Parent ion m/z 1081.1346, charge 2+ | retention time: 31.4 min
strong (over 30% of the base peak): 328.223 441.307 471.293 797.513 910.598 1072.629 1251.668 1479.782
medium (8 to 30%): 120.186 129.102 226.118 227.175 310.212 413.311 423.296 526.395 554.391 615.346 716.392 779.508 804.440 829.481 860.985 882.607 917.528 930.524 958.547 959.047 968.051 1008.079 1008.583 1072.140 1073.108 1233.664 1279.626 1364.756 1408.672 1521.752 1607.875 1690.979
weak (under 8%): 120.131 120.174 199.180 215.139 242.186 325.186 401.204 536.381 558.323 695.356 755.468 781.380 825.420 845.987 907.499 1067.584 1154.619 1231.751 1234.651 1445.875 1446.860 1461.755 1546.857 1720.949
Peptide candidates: {"LLTLLKDLPSHTLTGSPQVK": 0.99}
Molecular formula: C98H169N25O29
Theoretical neutral mass: 2160.2518 Da
Intensity explained: 84%
Bond coverage: 17 of 19
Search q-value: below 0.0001
Organism: Akkermansia muciniphila
Annotated peaks: 129.102 = y1-H2O | 199.180 = a2 | 215.139 = internal LT | 226.118 = internal PQ | 227.175 = b2 | 242.186 = internal LK | 310.212 = b3-H2O | 325.186 = internal PQV | 328.223 = b3 | 413.311 = a4 | 423.296 = b4-H2O | 441.307 = b4 | 471.293 = y4 | 526.395 = a5 | 536.381 = b5-H2O | 554.391 = b5 | 558.323 = y5 | 615.346 = y6 | 716.392 = y7 | 779.508 = b7-H2O | 797.513 = b7 | 804.440 = y15++ | 829.481 = y8 | 845.987 = b16++ | 860.985 = y16++ | 882.607 = a8 | 910.598 = b8 | 917.528 = y17++ | 930.524 = y9 | 958.547 = b18++ | 959.047 = y18-H2O++ | 968.051 = y18++ | 1008.079 = b19++ | 1008.583 = b19++ isotope | 1067.584 = y10 | 1072.629 = precursor-NH3++ | 1154.619 = y11 | 1231.751 = b11 | 1233.664 = y12-H2O | 1234.651 = y12-NH3 | 1251.668 = y12 | 1364.756 = y13 | 1445.875 = b13 | 1479.782 = y14 | 1607.875 = y15 | 1690.979 = b16 | 1720.949 = y16
Apparently also in the isolation window: AIDTLKLEGDEATGAQIVYR (2+, m/z 1082.07): 401.204 = b4 | 755.468 = b7 | 907.499 = y8 | 1279.626 = y12 | 1408.672 = y13 | 1521.752 = y14

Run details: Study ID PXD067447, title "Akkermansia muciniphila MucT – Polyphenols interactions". Species of origin: Akkermansia muciniphila ATCC BAA-835. Conditions of this sample: strain: MucT (ATCC BAA-835); material: cells; medium: basal medium; treatment: vehicle control; time: 21 h. The proteins underwent trypsin digestion. Recorded with HCD fragmentation (instrument: Orbitrap Exploris 480).